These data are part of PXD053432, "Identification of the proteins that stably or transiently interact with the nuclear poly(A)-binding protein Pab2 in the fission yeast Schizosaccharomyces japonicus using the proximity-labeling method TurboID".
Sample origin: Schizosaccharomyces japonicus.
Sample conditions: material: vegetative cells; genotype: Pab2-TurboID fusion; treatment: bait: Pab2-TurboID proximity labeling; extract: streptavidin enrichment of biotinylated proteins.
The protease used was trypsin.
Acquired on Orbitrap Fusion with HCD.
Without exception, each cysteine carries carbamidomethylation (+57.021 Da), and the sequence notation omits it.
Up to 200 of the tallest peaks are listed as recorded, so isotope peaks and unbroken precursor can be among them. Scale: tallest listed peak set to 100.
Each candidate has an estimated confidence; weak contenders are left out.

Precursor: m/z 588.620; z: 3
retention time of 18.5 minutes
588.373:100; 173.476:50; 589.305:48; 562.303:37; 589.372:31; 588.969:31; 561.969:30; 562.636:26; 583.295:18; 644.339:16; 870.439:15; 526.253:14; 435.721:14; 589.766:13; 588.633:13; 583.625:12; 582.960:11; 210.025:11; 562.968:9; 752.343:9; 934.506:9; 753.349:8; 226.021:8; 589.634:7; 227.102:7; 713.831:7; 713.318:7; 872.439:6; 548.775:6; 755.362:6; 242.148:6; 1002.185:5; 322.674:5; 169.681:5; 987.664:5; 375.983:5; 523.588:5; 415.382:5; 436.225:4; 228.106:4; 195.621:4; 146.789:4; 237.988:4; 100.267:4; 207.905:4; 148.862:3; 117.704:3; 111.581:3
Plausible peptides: {"AAPVEAEPEPEPEDKR": "high"}
Theoretical neutral mass: 1762.8374 Da | Matched intensity: 10% | Cleavages seen: 3 of 15 | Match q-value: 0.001 | Source protein: MSP domain-containing protein (scs2, B6K3I5) | Residues: 306-321 | Neutral mass: 1762.838 Da
Peaks accounted for:
ion	m/z
y5	644.34
y5²⁺	322.67
y7	870.44
y7²⁺	435.72
y9²⁺	548.78
y6-H2O	755.36
y7²⁺ isotope	436.23